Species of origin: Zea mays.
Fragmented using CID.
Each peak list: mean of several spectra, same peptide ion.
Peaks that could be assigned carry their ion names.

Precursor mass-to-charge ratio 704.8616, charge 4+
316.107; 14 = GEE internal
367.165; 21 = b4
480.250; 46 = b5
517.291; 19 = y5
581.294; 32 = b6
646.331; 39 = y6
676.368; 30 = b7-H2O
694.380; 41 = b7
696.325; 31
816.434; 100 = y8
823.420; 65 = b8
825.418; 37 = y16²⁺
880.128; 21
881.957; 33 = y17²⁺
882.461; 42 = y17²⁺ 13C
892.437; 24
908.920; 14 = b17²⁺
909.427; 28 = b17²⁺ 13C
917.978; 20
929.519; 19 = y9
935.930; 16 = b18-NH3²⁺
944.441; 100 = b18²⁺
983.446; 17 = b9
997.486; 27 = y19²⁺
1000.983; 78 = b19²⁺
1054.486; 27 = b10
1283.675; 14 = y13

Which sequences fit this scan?
AASHITLEC(cam)ALQTHPN(deam)AALIGEEVAAK (90%); else AASHITLEC(cam)ALQ(deam)THPNAALIGEEVAAK (5%)

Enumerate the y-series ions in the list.
y5, y6, y8, y9, y13, y16, y17 and y19.